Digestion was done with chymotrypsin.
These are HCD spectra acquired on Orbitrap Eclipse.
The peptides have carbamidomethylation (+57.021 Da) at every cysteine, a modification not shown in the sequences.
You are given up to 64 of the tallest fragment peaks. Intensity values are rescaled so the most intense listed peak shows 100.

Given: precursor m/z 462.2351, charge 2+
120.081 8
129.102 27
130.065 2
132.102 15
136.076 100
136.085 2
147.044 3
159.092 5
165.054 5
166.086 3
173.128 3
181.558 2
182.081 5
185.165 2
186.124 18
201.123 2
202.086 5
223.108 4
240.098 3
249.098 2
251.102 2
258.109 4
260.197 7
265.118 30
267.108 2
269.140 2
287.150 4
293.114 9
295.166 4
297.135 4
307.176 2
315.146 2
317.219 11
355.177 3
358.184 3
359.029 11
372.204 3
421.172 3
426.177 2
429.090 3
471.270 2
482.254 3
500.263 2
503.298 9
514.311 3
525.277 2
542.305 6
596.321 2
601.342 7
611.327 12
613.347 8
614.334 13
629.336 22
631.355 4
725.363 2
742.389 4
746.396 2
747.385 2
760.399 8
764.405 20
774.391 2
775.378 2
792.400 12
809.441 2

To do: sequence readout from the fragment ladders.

In neutral form, the 2+ precursor at m/z 462.2351 has a mass of 922.456 Da.

Reading the y ions from the C-terminus, with water plus a proton (19.018) as the start:
y1 132.102: +113.084 = L/I
y2 260.197: +128.095 = K
y3 317.219: +57.022 = G
y4 503.298: +186.079 = W
y5 631.355: +128.057 = Q
y6 760.399: +129.044 = E
Subtracting the last y ion from MH+: 163.06 = Y

Starting from a proton (1.007), the b series reads from the N-terminus:
b2 293.114: +292.107 = maybe E + Y; order not shown
b3 421.172: +128.058 = Q

It matches YEQWGKL, which is 922.455 Da by calculation. The steps do not tell L from I, so the letters chosen there are not shown by the ladders.

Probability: 99%
Matched peaks:
mz,ion
132.102,y1+
260.197,y2+
317.219,y3+
503.298,y4+
631.355,y5+
760.399,y6+
293.114,b2+
421.172,b3+
614.334,y5-NH3+
742.389,y6-H2O+
265.118,a2+
186.124,internal GK
240.098,internal EQ-H2O
258.109,internal EQ
287.150,internal QW-CO
315.146,internal QW
372.204,internal WGK
500.263,internal QWGK
136.076,Y immonium
159.092,W immonium